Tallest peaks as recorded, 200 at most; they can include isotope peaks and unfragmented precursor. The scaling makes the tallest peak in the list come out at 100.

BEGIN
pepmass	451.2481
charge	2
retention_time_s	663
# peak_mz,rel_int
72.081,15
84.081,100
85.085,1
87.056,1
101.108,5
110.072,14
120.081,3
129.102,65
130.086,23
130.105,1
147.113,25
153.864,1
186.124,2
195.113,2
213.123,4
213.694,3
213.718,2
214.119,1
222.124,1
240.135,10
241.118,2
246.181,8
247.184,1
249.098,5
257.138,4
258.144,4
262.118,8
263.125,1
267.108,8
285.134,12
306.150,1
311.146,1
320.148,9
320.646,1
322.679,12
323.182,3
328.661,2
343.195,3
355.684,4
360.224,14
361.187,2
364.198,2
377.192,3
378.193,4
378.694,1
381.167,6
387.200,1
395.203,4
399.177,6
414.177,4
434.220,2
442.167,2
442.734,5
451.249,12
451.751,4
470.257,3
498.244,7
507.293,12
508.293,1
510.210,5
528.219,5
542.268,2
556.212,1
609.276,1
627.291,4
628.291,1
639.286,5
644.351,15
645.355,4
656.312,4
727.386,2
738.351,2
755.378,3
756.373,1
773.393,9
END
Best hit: KEHFNVK, firm, 99%
Modified residues: none
Calculated mass: 900.4818 Da
Precursor mass error: -0.1 ppm
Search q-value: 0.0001
Order not fixed by the main ion series: none
Fragment matches:
72.081	Imm-V
84.081	Imm-K-NH3
85.085	Imm-K-NH3 isotope
87.056	Imm-N
101.108	a1
110.072	Imm-H
120.081	Imm-F
129.102	y1-H2O
130.086	y1-NH3
130.105	y1-H2O isotope
147.113	y1
186.124	NV-CO internal
214.119	NV internal
240.135	b2-H2O
241.118	b2-NH3
246.181	y2
247.184	y2 isotope
249.098	EH-H2O internal
257.138	HF-CO internal
258.144	b2
262.118	FN internal
263.125	b4-NH3++
267.108	EH internal
285.134	HF internal
320.148	b5-NH3++
320.646	b5-NH3++ isotope
322.679	y5++
323.182	y5++ isotope
328.661	b5++
343.195	y3-NH3
360.224	y3
361.187	FNV internal
377.192	b3-H2O
378.193	b6++
378.694	b6++ isotope
387.200	y6++
395.203	b3
399.177	HFN internal
414.177	EHF internal
442.734	parent-NH3++
451.249	parent++
451.751	parent++ isotope
498.244	HFNV internal
507.293	y4
508.293	y4 isotope
528.219	EHFN internal
542.268	b4
639.286	b5-NH3
644.351	y5
645.355	y5 isotope
656.312	b5
727.386	a6
738.351	b6-NH3
755.378	b6
756.373	y6-NH3
773.393	y6

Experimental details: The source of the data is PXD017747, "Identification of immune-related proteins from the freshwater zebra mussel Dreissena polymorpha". The sample derives from Dreissena polymorpha. The digesting enzyme was trypsin. MS/MS acquired on Q Exactive HF.